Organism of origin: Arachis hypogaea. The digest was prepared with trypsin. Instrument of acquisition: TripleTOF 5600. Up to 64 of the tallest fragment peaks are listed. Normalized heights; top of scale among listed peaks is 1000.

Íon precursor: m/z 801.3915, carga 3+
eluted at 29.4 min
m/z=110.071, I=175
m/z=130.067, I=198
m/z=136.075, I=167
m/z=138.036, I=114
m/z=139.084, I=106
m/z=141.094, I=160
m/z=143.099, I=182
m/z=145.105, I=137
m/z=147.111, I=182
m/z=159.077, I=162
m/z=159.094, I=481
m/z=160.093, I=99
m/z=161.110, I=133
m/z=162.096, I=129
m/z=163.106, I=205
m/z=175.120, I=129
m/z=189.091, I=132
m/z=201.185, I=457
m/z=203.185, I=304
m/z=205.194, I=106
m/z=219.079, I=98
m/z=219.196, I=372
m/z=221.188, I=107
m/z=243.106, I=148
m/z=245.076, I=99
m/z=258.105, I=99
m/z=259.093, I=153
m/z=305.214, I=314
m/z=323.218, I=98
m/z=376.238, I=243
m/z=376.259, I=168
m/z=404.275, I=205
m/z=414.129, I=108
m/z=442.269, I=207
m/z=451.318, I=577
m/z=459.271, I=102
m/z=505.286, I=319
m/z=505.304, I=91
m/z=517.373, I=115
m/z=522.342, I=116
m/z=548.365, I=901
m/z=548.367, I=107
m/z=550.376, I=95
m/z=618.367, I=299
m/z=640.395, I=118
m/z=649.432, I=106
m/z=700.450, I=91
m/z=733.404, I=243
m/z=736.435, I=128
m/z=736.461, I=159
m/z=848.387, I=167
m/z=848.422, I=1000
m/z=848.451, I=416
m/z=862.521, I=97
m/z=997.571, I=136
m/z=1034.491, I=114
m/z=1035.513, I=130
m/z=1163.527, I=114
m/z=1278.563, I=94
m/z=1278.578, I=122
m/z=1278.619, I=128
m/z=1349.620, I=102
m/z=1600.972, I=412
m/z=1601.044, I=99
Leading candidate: [iTRAQ8plex]-AELDDWEDAADMSTPK[iTRAQ8plex], 99%
Elemental formula: C89[13C]14H160N24[15N]2O37S; Calculated mass: 2401.1569 Da; Matched intensity: 31%; Cleavages seen: 10 of 15; Measured neutral mass: 2401.153 Da; Order not fixed by the main ion series: A1-E2, E7-D8, A10-M12, S13-T14
Annotated peaks:
m/z=110.071, I=175, label=unassigned
m/z=130.067, I=198, label=unassigned
m/z=136.075, I=167, label=unassigned
m/z=138.036, I=114, label=unassigned
m/z=139.084, I=106, label=unassigned
m/z=141.094, I=160, label=unassigned
m/z=143.099, I=182, label=unassigned
m/z=145.105, I=137, label=unassigned
m/z=147.111, I=182, label=unassigned
m/z=159.077, I=162, label=unassigned
m/z=159.094, I=481, label=Imm-W
m/z=160.093, I=99, label=unassigned
m/z=161.110, I=133, label=unassigned
m/z=162.096, I=129, label=unassigned
m/z=163.106, I=205, label=unassigned
m/z=175.120, I=129, label=unassigned
m/z=189.091, I=132, label=unassigned
m/z=201.185, I=457, label=unassigned
m/z=203.185, I=304, label=unassigned
m/z=205.194, I=106, label=unassigned
m/z=219.079, I=98, label=unassigned
m/z=219.196, I=372, label=unassigned
m/z=221.188, I=107, label=unassigned
m/z=243.106, I=148, label=unassigned
m/z=245.076, I=99, label=unassigned
m/z=258.105, I=99, label=int DAA
m/z=259.093, I=153, label=unassigned
m/z=305.214, I=314, label=cleaved tag
m/z=323.218, I=98, label=unassigned
m/z=376.238, I=243, label=unassigned
m/z=376.259, I=168, label=unassigned
m/z=404.275, I=205, label=unassigned
m/z=414.129, I=108, label=unassigned
m/z=442.269, I=207, label=unassigned
m/z=451.318, I=577, label=y1
m/z=459.271, I=102, label=unassigned
m/z=505.286, I=319, label=b2
m/z=505.304, I=91, label=unassigned
m/z=517.373, I=115, label=unassigned
m/z=522.342, I=116, label=unassigned
m/z=548.365, I=901, label=unassigned
m/z=548.367, I=107, label=y2
m/z=550.376, I=95, label=unassigned
m/z=618.367, I=299, label=b3
m/z=640.395, I=118, label=unassigned
m/z=649.432, I=106, label=unassigned
m/z=700.450, I=91, label=unassigned
m/z=733.404, I=243, label=b4
m/z=736.435, I=128, label=unassigned
m/z=736.461, I=159, label=y4
m/z=848.387, I=167, label=unassigned
m/z=848.422, I=1000, label=b5
m/z=848.451, I=416, label=unassigned
m/z=862.521, I=97, label=unassigned
m/z=997.571, I=136, label=unassigned
m/z=1034.491, I=114, label=b6
m/z=1035.513, I=130, label=unassigned
m/z=1163.527, I=114, label=unassigned
m/z=1278.563, I=94, label=unassigned
m/z=1278.578, I=122, label=b8
m/z=1278.619, I=128, label=unassigned
m/z=1349.620, I=102, label=b9
m/z=1600.972, I=412, label=unassigned
m/z=1601.044, I=99, label=unassigned